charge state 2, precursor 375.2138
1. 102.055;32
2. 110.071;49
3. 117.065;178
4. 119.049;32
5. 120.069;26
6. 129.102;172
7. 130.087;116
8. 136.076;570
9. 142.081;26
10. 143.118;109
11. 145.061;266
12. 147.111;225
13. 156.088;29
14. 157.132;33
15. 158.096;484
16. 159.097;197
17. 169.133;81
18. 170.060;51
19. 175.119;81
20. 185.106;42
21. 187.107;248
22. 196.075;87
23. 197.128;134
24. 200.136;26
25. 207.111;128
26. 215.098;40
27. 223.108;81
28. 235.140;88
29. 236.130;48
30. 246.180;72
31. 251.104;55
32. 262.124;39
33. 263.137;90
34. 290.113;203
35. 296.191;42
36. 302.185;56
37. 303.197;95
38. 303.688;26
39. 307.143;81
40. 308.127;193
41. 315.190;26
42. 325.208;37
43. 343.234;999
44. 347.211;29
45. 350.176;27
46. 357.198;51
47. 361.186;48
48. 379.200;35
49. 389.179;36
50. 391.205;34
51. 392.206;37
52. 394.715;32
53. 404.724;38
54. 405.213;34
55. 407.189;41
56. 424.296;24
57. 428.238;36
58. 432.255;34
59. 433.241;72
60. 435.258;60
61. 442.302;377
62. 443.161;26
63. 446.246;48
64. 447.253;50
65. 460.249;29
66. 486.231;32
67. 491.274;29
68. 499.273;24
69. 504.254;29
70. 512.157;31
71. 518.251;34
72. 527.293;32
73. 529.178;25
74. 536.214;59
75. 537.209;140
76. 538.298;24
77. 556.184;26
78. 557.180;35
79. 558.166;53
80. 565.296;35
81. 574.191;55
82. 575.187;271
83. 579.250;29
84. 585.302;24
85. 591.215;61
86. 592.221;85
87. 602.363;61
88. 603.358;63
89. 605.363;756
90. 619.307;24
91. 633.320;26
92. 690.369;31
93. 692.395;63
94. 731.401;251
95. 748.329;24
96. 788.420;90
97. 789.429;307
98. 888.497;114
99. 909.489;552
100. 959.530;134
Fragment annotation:
147.111 → y1 +K
246.180 → y2 +V
343.234 → y3 +P
442.302 → y4 +V
605.363 → y5 +Y
692.395 → y6 +S
145.061 → b2 +GS
308.127 → b3 +Y
407.189 → b4 +V
129.102 → y1-H2O
130.087 → y1-NH3
290.113 → b3-H2O
389.179 → b4-H2O
486.231 → b5-H2O
585.302 → b6-H2O
117.065 → a2
136.076 → Y immonium
Leading candidate: GSYVPVK 0.99
Mods: none
Molecular formula: C35H56N8O10
Calculated monoisotopic mass: 748.4119 Da
Precursor error: +1.5 ppm
From protein: ATP synthase subunit beta (atpD, Q6HAY0)
Location: 423-429
Taxon: Bacillus thuringiensis
Measured neutral mass: 748.413 Da

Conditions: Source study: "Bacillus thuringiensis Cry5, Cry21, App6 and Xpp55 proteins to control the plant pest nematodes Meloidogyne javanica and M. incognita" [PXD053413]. Sample origin: Bacillus thuringiensis. Enzyme: trypsin. For these measurements the instrument was TripleTOF 6600.